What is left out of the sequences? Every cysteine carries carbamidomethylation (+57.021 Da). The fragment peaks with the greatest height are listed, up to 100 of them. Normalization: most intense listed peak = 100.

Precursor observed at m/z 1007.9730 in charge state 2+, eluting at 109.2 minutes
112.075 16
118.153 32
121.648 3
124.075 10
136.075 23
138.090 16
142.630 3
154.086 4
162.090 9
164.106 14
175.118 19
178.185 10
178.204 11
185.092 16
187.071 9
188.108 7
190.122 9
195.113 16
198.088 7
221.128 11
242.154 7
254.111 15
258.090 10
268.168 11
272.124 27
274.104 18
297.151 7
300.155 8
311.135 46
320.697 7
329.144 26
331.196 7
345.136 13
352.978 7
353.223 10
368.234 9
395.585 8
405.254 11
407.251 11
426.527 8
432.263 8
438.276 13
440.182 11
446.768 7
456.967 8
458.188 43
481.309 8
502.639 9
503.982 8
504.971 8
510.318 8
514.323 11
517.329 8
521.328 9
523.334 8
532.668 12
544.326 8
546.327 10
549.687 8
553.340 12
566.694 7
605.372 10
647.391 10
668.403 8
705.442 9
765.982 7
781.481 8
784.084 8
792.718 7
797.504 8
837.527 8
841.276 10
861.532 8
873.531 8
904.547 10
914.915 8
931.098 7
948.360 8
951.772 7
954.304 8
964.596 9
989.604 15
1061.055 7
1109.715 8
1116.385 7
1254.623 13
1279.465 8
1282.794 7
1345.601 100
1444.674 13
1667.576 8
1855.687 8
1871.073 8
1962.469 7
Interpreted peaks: 175.118 [y1 +R], 432.263 [y4 +GSI], 1345.601 [y11], 1444.674 [y12 +V], 185.092 [b2 +(ac)-AA], 272.124 [b3 +S], 329.144 [b4 +G], 458.188 [b5 +E], 254.111 [b3-18], 311.135 [b4-18], 440.182 [b5-18], 274.104 [internal SGE], 300.155 [internal GEL], 136.075 [Y immonium]
Peptide: (ac)-AASGELVPCSVYFCGSIR [40%]; alternatively anything else [60%]
Precursor neutral mass: 2013.931 Da

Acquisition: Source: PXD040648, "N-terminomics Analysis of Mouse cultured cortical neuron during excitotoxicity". The origin of the sample is Mus musculus. RIPA lysates, acetone precipitation, reduction/alkylation, light/heavy formaldehyde dimethylation, 1:1 mixing, trypsin digestion, polyglycerol-aldehyde negative selection of N-terminal peptides (TAILS), SDB-RPS desalting, fractionation, LC-MS/MS on LTQ-Orbitrap. Conditions of this sample: strain: C57BL/6; material: primary cortical neurons (embryonic, 7 days in vitro); medium: neurobasal medium with B27; extract: N-terminal peptide enrichment (TAILS); fraction: fraction 1. The digestion used trypsin. How were the spectra acquired? On LTQ Orbitrap, using HCD.